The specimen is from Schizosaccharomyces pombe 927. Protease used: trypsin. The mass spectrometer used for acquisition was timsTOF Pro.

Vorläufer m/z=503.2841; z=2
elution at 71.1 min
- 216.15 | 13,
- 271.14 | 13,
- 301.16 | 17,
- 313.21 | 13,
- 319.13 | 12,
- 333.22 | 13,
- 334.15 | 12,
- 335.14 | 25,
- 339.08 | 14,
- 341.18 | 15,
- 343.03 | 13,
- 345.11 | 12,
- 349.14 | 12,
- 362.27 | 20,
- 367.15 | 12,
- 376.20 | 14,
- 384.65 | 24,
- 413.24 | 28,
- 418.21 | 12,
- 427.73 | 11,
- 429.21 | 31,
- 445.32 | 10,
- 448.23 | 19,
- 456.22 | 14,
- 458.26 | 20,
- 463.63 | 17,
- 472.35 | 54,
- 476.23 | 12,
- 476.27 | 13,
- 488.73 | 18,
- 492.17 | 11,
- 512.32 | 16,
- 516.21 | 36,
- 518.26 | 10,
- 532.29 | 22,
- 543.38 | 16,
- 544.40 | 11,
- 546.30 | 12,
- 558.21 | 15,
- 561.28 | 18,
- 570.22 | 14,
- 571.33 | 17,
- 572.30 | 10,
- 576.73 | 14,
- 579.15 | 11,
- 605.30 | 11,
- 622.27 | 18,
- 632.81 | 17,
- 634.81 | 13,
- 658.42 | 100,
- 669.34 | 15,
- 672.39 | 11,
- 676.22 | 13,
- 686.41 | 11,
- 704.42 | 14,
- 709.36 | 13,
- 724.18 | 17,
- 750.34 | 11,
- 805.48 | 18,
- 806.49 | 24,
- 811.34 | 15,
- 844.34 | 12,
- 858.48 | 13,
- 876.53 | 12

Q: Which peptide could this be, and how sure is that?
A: EAFDALIVK [near certain]

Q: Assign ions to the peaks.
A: [(658.42, "y(6)"), (472.35, "y(4)"), (516.21, "b(5)-18"), (413.24, "int. DALI"), (805.48, "y(7)"), (543.38, "y(5)")]

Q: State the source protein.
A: Cytochrome b-c1 complex subunit 7 (qcr7, O74533), residues 113 to 121.

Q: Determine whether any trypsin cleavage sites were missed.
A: It has none.